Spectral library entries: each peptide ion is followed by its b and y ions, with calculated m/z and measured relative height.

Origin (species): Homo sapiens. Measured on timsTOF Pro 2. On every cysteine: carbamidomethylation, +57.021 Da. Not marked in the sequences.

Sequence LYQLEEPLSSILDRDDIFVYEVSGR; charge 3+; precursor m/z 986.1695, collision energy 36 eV
405.211	0.20 <y7++>
405.213	0.44 <b3>
418.241	0.24 <y4>
518.297	0.12 <b4>
547.283	0.05 <y5>
647.340	0.26 <b5>
776.383	0.13 <b6>
809.415	0.46 <y7>
956.484	0.11 <y8>
985.995	0.30 <y17++>
986.519	1.00 <b8>
1001.012	0.22 <b17++>
1042.537	0.17 <y18++>
1073.551	0.18 <b9>
1091.063	0.55 <y19++>
1155.584	0.26 <y20++>
1220.106	0.14 <y21++>
1270.134	0.34 <b21++>
1276.648	0.24 <y22++>
1340.677	0.12 <y23++>

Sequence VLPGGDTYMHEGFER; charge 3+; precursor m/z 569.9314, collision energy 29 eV
451.230	0.07 <y3>
453.200	0.15 <y7++>
508.251	0.15 <y4>
585.256	0.15 <y9++>
637.294	0.18 <y5>
671.280	0.23 <y11++>
699.791	0.94 <y12++>
748.317	1.00 <y13++>
774.353	0.24 <y6>
803.393	0.11 <b8>
804.859	0.17 <y14++>
905.393	0.09 <y7>
1068.457	0.09 <y8>
1169.504	0.05 <y9>
1341.553	0.04 <y11>
1398.574	0.07 <y12>

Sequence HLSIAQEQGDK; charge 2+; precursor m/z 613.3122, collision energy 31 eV
251.150	0.48 <b2>
319.161	0.48 <y3>
338.182	0.79 <b3>
447.220	0.58 <y4>
451.266	0.51 <b4>
522.303	0.49 <b5>
576.262	0.45 <y5>
650.362	0.47 <b6>
704.321	0.24 <y6>
775.358	0.33 <y7>
779.405	0.90 <b7>
888.442	0.66 <y8>
907.463	0.67 <b8>
964.485	0.48 <b9>
975.474	1.00 <y9>
1079.512	0.41 <b10>
1088.558	0.70 <y10>

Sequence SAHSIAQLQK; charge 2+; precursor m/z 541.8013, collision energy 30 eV
296.135	1.00 <b3>
383.167	0.72 <b4>
496.251	0.60 <b5>
567.289	0.67 <b6>
587.351	0.66 <y5>
695.347	0.78 <b7>
700.435	0.86 <y6>
787.467	0.31 <y7>
808.431	0.56 <b8>
924.526	0.12 <y8>

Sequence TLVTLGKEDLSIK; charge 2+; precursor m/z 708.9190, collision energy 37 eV
215.139	0.35 <b2>
260.197	0.16 <y2>
314.207	0.12 <b3>
347.229	0.17 <y3>
415.255	0.15 <b4>
460.313	0.31 <y4>
528.339	0.17 <b5>
575.340	0.12 <y5>
585.361	0.20 <b6>
704.383	0.24 <y6>
713.456	0.07 <b7>
832.477	0.06 <y7>
842.498	0.13 <b8>
889.499	1.00 <y8>
957.525	0.14 <b9>
1002.583	0.35 <y9>
1070.609	0.11 <b10>
1103.631	0.35 <y10>
1157.641	0.10 <b11>
1202.699	0.40 <y11>
1270.725	0.13 <b12>
1315.783	0.16 <y12>

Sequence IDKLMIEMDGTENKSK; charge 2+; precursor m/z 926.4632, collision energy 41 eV
357.213	0.98 <b3>
601.338	0.93 <b5>
714.422	0.23 <b6>
878.421	0.98 <y8>
1138.505	0.77 <y10>
1382.629	1.00 <y12>

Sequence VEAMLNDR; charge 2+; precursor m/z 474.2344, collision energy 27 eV
229.118	0.05 <b2>
290.146	0.07 <y2>
300.155	0.10 <b3>
404.189	0.14 <y3>
431.196	0.05 <b4>
517.273	0.31 <y4>
648.313	0.40 <y5>
658.323	0.03 <b6>
719.350	1.00 <y6>
848.393	0.43 <y7>

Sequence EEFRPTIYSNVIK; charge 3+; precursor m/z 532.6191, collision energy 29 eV
260.197	0.64 <y2>
359.265	0.43 <y3>
380.685	0.19 <b6++>
473.308	0.09 <y4>
517.798	0.52 <y9++>
560.340	1.00 <y5>
562.262	0.60 <b4>
595.848	0.70 <y10++>
669.382	0.44 <y11++>
723.404	0.78 <y6>
725.372	0.47 <b12++>
733.904	0.47 <y12++>
760.362	0.31 <b6>
836.488	0.43 <y7>
873.446	0.66 <b7>
937.535	0.35 <y8>
1034.588	0.17 <y9>
1036.510	0.22 <b8>
1237.585	0.26 <b10>